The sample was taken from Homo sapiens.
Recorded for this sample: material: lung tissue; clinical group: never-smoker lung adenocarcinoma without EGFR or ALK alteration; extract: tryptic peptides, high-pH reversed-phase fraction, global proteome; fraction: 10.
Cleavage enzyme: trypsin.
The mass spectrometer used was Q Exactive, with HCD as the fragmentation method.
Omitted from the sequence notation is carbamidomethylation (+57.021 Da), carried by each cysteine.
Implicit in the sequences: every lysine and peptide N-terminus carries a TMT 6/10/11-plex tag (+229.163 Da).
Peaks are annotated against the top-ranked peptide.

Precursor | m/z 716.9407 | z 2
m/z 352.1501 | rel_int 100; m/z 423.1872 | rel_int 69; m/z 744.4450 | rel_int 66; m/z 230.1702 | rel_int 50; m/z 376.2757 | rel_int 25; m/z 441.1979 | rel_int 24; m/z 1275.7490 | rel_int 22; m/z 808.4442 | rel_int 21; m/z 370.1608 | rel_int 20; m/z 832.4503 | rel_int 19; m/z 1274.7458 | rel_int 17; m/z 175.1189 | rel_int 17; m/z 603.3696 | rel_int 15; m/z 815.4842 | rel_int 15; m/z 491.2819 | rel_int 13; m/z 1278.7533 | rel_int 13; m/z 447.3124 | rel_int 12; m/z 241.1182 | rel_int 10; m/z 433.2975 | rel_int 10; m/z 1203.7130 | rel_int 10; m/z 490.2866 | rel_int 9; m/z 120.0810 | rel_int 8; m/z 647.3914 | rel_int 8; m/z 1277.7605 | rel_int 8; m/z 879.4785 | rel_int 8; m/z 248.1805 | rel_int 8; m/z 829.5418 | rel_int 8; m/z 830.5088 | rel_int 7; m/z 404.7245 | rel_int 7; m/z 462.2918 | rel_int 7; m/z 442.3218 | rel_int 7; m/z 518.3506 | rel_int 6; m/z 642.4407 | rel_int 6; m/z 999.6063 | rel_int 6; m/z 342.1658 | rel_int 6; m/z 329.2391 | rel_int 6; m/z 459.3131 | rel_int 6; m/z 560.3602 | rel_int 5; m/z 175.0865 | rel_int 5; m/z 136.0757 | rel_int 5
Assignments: {"y1 +R": 175.12, "y7": 830.51, "b2 +PY": 490.29, "b3 +L": 603.37, "b5 +LI": 829.54, "b7-H2O": 999.61, "a2": 462.29, "imm Y": 136.08, "whole tag": 230.17}
Possible sequences:
- PYLLISTQIR | 0.90
PTMs: only the fixed ones | Formula: C64[13C]4H114N15[15N]O17 | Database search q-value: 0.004 | Precursor neutral mass: 1431.867 Da | Order not fixed by the main ion series: P1-Y2, S6-I9